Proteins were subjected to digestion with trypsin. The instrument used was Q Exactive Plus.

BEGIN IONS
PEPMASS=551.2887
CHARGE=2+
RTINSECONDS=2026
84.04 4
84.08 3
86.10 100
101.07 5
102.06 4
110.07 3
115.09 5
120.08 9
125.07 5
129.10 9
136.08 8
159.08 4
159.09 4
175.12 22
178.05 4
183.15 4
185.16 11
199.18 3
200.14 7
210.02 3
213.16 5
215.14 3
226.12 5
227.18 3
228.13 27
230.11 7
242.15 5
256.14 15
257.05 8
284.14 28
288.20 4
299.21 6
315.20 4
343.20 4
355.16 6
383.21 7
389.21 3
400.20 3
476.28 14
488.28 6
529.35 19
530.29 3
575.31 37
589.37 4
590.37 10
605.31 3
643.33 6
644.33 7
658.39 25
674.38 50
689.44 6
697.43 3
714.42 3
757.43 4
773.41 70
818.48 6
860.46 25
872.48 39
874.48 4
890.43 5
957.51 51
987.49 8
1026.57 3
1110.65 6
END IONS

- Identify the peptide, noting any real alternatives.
  GSPWVSVVDR
How sure: almost certain

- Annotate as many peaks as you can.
  957.51 y8, 674.38 y6, 575.31 y5, 860.46 y7, 175.12 y1, 383.21 int(PWV), 488.28 y4, 159.09 imm W, 389.21 y3

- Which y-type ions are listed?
  y1, y3, y4, y5, y6, y7 and y8.

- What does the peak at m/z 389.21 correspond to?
  The peak at m/z 389.21 comes from y3, that is, the last 3 residues (VDR), charge 1+.